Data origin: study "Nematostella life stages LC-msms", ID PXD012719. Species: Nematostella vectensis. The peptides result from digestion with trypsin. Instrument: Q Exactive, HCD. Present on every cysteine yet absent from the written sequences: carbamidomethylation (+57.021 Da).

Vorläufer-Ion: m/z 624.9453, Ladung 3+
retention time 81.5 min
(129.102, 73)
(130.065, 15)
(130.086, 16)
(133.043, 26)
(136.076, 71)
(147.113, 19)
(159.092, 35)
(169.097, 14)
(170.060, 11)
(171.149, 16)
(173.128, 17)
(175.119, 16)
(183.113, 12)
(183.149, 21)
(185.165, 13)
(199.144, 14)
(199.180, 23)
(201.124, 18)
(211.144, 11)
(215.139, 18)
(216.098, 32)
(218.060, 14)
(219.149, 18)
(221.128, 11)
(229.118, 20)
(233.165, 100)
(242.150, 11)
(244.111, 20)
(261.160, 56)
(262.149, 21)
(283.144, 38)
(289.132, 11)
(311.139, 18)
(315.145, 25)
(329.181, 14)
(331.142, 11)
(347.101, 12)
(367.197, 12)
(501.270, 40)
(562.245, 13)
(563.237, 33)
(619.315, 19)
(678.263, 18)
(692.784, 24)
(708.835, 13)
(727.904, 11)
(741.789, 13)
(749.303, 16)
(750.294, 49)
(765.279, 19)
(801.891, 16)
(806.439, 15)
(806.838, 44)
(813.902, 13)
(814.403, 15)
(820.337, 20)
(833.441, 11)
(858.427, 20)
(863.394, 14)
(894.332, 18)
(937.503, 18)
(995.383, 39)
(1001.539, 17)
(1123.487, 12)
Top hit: FLIDTCKTESDCGGNR
Conf.: high
Close rivals: -
Mods: only the fixed ones | Formula: C75H121N23O29S2 | Calculated mass: 1871.8142 Da | Explained intensity: 33% | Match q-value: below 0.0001 | Protein: Uncharacterized protein (NEMVEDRAFT_v1g216575, A7SS21) | Protein's organism: Nematostella vectensis | Order taken from the database: T5-C6, E9-S10, C12-N15
Explained peaks: 233.165 (a2); 261.160 (b2); 750.294 (y13^2); 806.838 (y14^2); 995.383 (y9); 563.237 (y5); 133.043 (immonium C(cam)); 692.784 (y12^2); 678.263 (y6); 894.332 (y8); 175.119 (y1); 863.394 (y15^2); 562.245 (y10^2); 741.789 (y13-NH3^2); 1123.487 (y10)